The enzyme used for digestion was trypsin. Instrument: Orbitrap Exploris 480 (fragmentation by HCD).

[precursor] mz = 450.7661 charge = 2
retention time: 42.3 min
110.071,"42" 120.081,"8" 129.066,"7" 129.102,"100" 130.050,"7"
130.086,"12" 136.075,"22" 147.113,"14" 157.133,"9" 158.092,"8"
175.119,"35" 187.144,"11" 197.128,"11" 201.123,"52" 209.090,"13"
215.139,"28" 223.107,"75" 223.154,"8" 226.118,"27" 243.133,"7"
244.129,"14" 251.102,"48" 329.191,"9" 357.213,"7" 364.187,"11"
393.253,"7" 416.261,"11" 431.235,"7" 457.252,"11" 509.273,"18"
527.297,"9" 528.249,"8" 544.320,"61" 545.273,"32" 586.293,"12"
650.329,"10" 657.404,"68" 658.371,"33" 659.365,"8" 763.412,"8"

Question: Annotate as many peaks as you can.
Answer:
mz,ion
175.119,y1 +R
416.261,y3 +QL
544.320,y4 +Q
657.404,y5 +I
393.253,y6(2+) +K
244.129,b2 +DK
357.213,b3 +I
158.092,y1-17
527.297,y4-17
226.118,b2-18

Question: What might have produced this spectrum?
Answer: DKIQQLR
Estimated probability: 98%
Alternative assignments: none in contention

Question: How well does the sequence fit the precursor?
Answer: A theoretical m/z of 450.7667 puts the error at -1.4 ppm.

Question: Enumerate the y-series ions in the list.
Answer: y1, y3, y4, y5 and y6.